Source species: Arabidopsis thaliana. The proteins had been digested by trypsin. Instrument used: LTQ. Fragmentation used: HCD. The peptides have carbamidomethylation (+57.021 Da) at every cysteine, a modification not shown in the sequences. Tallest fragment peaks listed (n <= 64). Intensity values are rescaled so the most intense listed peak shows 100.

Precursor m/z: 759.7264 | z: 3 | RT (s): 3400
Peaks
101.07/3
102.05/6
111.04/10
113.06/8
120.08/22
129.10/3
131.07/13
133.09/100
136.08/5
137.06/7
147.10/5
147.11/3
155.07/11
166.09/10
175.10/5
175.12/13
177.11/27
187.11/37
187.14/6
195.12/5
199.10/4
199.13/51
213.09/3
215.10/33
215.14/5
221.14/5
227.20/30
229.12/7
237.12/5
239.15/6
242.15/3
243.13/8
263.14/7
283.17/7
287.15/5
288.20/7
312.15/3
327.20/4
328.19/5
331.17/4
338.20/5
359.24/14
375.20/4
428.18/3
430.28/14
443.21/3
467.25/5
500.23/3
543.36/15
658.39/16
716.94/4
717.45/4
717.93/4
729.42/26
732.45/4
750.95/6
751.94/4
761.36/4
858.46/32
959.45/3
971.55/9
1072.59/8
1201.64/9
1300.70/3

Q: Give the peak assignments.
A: 175.12 y1+; 288.20 y2+; 359.24 y3+; 430.28 y4+; 543.36 y5+; 658.39 y6+; 729.42 y7+; 858.46 y8+; 971.55 y9+; 1072.59 y10+; 1201.64 y11+; 1300.70 y12+; 215.10 b2+; 328.19 b3+; 443.21 b4+; 500.23 b5+; 959.45 b10-H2O+; 187.11 a2+; 102.05 imm. E; 120.08 imm. F

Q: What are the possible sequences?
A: DVLDGSSVGFVETLEADLAALR
Confidence: secure

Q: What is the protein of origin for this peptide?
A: Probable 2,3-bisphosphoglycerate-independent phosphoglycerate mutase 2 (PGM2, Q9M9K1), residues 172 to 193 (shared; other genes: 1).

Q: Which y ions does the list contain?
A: y1, y2, y3, y4, y5, y6, y7, y8, y9, y10, y11 and y12.

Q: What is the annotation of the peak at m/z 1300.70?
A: That's y12+ at m/z 1300.70, in other words the last 12 residues (VETLEADLAALR), charge 1+.